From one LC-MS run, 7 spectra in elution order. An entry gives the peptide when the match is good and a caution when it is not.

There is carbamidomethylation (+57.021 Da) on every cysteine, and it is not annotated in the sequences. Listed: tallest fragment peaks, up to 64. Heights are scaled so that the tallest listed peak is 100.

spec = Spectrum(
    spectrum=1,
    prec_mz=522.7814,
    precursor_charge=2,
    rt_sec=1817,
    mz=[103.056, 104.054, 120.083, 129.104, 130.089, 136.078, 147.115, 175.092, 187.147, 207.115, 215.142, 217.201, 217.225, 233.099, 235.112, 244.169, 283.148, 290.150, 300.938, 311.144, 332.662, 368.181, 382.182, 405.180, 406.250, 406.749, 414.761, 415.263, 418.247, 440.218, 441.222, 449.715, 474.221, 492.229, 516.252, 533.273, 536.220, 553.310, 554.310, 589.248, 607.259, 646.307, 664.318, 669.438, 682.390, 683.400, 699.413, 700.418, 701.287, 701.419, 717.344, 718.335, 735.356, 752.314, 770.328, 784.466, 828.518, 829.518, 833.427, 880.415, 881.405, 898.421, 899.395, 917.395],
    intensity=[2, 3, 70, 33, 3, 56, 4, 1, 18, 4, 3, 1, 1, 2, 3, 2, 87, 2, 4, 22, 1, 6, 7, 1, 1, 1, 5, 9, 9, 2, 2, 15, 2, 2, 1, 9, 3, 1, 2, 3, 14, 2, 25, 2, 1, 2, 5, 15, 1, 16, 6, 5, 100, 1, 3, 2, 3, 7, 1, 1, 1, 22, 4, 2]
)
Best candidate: MEDPSKLPK [0.90]
Peak labels: imm. M (104.054); y1-H2O (129.104); y1-NH3 (130.089); y1 (147.115); a2 (233.099); y2 (244.169); y6 (669.438); y7 (784.466); b8-NH3 (881.405)
Apparently also in the isolation window: FYAMDRDK, charge 2, m/z 523.25; its peaks: b2 (311.144); b3 (382.182); y3 (418.247); y4 (533.273); y5 (664.318); y6 (735.356); y7 (898.421)

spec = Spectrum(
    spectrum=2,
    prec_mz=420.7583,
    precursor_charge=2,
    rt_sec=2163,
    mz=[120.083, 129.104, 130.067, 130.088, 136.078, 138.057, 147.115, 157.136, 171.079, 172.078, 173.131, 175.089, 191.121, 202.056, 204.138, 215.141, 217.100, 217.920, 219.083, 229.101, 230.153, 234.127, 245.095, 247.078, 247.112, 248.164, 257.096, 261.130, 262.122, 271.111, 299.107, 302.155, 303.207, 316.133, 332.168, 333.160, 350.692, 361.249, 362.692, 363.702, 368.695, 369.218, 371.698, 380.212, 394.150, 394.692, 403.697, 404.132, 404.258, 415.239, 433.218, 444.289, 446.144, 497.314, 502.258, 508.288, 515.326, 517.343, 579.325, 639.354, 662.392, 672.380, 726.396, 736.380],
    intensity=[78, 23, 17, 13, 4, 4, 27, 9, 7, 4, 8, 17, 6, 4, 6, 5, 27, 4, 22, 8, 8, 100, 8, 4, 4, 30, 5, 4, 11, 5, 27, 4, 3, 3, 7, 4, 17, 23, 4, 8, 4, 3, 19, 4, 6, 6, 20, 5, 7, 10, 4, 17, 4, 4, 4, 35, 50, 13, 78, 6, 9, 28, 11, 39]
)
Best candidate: ALQLPNGK [0.80]
Peak labels: y1-NH3 (130.088); y1 (147.115); a2 (157.136); y2 (204.138); y6-NH3 (639.354)

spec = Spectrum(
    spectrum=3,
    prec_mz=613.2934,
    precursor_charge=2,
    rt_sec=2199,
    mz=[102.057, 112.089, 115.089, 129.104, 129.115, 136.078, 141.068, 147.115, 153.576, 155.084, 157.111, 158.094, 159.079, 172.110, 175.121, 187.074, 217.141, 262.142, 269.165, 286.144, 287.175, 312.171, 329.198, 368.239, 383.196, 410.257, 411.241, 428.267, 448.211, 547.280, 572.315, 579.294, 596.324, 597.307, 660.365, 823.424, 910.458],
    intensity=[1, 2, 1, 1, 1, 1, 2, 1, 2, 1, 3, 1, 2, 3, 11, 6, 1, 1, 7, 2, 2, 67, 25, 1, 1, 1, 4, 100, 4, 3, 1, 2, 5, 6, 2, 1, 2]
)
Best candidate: ADESYLVGEDK [0.90]
Peak labels: imm. E (102.057); y1-H2O (129.104); imm. Y (136.078); y1 (147.115); a2 (159.079); b2 (187.074); y2 (262.142); y4 (448.211); y5 (547.280); y6 (660.365); y7 (823.424); y8 (910.458)

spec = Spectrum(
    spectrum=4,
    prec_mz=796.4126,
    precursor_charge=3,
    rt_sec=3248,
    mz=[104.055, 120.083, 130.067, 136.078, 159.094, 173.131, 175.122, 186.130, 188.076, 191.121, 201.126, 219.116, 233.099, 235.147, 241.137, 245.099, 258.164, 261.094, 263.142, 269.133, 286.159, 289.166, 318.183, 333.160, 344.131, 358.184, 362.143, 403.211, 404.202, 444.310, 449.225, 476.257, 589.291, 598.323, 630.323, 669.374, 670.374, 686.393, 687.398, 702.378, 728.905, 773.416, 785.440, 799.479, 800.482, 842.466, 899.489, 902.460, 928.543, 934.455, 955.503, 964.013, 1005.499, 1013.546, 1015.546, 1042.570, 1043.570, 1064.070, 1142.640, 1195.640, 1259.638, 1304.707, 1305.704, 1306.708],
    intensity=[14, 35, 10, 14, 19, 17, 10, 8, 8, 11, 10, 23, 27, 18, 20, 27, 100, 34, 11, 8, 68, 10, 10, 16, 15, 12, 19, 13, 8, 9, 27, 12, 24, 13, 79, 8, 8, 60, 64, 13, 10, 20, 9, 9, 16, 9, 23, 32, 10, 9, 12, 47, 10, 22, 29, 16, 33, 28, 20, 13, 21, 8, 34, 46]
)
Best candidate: METVENNINILVVDDEDRIR [0.90]
Peak labels: imm. M (104.055); y1 (175.122); a2 (233.099); b2 (261.094); b3-H2O (344.131); b3 (362.143); y3 (444.310); y5-H2O (670.374); y12^2 (728.905); y13^2 (785.440); y14^2 (842.466); y15^2 (899.489); y16-NH3^2 (955.503); y16^2 (964.013); y17^2 (1013.546); y18^2 (1064.070)
Apparently also in the isolation window: WVYVDQLPLSANGK, charge 2, m/z 795.43; its peaks: b2 (286.159); y3 (318.183); b3 (449.225); y5 (476.257); y7 (686.393); y8 (799.479); y10 (1042.570); y12 (1304.707)

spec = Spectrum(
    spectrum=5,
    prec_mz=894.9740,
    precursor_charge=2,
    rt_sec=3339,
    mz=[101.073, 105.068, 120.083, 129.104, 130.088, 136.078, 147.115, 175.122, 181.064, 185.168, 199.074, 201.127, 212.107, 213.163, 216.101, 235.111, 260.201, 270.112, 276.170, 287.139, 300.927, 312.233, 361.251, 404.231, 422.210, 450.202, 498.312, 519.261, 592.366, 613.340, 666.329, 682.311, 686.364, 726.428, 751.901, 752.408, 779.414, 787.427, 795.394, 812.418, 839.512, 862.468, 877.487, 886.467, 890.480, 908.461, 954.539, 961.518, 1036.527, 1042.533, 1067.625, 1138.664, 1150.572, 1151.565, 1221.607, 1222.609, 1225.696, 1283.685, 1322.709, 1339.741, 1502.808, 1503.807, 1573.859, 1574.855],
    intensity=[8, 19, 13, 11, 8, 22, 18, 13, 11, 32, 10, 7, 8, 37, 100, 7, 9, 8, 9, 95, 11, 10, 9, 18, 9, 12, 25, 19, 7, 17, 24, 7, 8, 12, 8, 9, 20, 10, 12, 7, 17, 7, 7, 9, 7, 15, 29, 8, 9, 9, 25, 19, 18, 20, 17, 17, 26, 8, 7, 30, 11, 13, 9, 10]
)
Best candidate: SQAYNSALDLLDHTIK [0.99]
Peak labels: imm. Q (101.073); y1-H2O (129.104); y1-NH3 (130.088); imm. Y (136.078); y1 (147.115); b2-NH3 (199.074); b2 (216.101); AY internal (235.111); y2 (260.201); b3-NH3 (270.112); b3 (287.139); y3 (361.251); a4 (422.210); b4 (450.202); y4 (498.312); y5 (613.340); y6 (726.428); y13^2 (751.901); y13^2+i (752.408); y14^2 (787.427); y7 (839.512); parent-NH3^2 (886.467); y8 (954.539); y9 (1067.625); y10 (1138.664); y11 (1225.696); y12-NH3 (1322.709); y12 (1339.741); y13 (1502.808); y13+i (1503.807); y14 (1573.859); y14+i (1574.855)

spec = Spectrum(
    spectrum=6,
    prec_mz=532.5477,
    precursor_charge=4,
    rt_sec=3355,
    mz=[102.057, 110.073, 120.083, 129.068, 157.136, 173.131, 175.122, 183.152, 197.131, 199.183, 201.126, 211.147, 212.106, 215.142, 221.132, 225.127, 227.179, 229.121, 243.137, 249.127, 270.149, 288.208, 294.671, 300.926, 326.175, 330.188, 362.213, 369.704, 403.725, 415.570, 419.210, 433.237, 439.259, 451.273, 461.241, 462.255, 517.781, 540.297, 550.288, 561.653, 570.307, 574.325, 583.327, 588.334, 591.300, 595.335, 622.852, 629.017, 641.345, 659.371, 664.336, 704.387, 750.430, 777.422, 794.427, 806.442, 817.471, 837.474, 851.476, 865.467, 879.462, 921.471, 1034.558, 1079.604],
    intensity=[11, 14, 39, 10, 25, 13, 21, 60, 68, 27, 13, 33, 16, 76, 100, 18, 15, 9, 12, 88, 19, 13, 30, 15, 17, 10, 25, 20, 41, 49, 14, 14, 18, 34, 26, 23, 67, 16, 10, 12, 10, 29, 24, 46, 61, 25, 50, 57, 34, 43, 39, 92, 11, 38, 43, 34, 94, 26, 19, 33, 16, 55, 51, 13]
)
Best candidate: ELTTRPNAPILDFAHYLR [0.99]
Peak labels: a1 (102.057); imm. H (110.073); imm. F (120.083); y1 (175.122); PI-CO internal (183.152); IL-CO internal (199.183); LD-CO internal (201.126); PI internal (211.147); PN internal (212.106); a2 (215.142); b2-H2O (225.127); IL internal (227.179); LD internal (229.121); b2 (243.137); y2 (288.208); y4^2 (294.671); b3-H2O (326.175); y5^2 (330.188); y6^2 (403.725); y10^3 (415.570); b8-H2O^2 (433.237); PILD internal (439.259); y3 (451.273); y7^2 (461.241); y8^2 (517.781); y14^3 (561.653); y9^2 (574.325); b5-H2O (583.327); y4 (588.334); y15^3 (595.335); y10^2 (622.852); y16^3 (629.017); y5 (659.371); b7-H2O (794.427); y6 (806.442); b8-H2O (865.467); y7 (921.471); y8 (1034.558)
Apparently also in the isolation window: TFIIEVMGR, charge 2, m/z 533.30; its peaks: b2 (249.127); b3 (362.213); y4 (462.255); y5 (591.300); y6 (704.387); y7 (817.471)

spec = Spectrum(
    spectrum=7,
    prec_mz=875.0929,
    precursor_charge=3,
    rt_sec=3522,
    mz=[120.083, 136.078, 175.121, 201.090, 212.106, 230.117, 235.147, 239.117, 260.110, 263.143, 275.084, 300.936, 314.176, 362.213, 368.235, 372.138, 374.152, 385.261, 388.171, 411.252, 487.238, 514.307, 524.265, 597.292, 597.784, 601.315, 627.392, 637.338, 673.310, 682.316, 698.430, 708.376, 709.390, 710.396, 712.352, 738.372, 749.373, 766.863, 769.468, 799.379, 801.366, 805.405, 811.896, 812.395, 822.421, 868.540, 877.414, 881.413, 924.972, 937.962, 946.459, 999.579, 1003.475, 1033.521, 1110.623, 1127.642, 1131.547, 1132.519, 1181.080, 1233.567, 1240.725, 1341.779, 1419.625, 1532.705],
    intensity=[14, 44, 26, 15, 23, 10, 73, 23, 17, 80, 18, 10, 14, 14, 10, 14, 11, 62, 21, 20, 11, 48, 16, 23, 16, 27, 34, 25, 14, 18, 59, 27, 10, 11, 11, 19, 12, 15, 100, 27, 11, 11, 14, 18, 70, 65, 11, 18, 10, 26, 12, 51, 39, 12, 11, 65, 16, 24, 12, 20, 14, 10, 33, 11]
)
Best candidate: VYVCNILTQLGETEGFSDADHVR [0.90]
Peak labels: imm. F (120.083); imm. Y (136.078); y1 (175.121); a2 (235.147); b2 (263.143); b3 (362.213); VCN internal (374.152); CNI internal (388.171); y3 (411.252); VCNI internal (487.238); y6 (712.352); b6 (749.373); y14^2 (766.863); y7 (799.379); y16^2 (881.413); y17^2 (937.962); y8 (946.459); y9 (1003.475); y20^2 (1131.547); y10 (1132.519); y21^2 (1181.080); y11 (1233.567); y13 (1419.625); y14 (1532.705)

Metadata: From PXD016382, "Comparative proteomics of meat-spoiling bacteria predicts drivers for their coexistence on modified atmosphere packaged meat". Experimental condition: material: bacterial cells; medium: meat simulation medium; time: exponential growth phase. Digest: trypsin. Recorded with HCD fragmentation (instrument: Q Exactive HF-X).